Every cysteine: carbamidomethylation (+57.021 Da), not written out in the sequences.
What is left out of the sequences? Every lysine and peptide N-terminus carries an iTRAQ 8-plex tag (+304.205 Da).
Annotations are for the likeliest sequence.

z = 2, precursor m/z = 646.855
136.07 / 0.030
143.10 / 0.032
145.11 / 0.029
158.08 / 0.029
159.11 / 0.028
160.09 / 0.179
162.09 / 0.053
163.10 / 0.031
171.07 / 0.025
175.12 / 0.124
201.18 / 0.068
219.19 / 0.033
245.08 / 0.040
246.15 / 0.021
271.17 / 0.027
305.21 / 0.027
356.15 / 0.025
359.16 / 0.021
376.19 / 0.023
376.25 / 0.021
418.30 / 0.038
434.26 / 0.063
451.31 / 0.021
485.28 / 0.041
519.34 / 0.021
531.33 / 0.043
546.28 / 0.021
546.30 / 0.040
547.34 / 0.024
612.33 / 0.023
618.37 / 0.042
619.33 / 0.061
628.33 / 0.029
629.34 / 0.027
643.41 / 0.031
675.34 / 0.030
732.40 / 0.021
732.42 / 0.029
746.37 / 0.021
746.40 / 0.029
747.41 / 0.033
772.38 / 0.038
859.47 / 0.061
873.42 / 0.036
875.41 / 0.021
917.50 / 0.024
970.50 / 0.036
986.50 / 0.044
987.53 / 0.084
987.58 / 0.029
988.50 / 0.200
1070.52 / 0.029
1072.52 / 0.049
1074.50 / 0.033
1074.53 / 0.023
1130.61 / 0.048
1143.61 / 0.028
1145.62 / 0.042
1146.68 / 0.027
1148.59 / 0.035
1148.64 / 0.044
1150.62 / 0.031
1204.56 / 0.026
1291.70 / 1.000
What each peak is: 175.12 = y1, 376.19 = y4, 546.30 = y6, 675.34 = y7, 746.37 = y8, 859.47 = y9, 434.26 = b1, 547.34 = b2, 618.37 = b3, 747.41 = b4, 519.34 = a2
Shortlist:
  ELAEAVSGGR 0.90
Modifications: only the fixed ones
Formula: C47[13C]7H93N16[15N]O19
Monoisotopic mass: 1291.7039 Da
Protein: SUMO-activating enzyme subunit 2 (Uba2, Q9Z1F9)
Position in protein: 10-19
Organism: Mus musculus
Measured neutral mass: 1291.695 Da

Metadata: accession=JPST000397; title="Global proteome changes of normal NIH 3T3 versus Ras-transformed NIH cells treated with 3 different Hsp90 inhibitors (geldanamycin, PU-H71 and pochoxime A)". The sample analysed here came from Mus musculus. Recorded for this sample: material: cultured fibroblast cells; time: 24 h treatment; medium: DMEM with 10% fetal bovine serum; mixed in run: normal NIH-3T3 and Ras-transformed NIH-3T3 cells treated with vehicle (DMSO), geldanamycin, PU-H71 or pochoxime A. Digestion protease: trypsin. Measurements were performed with TripleTOF 5600 as the instrument.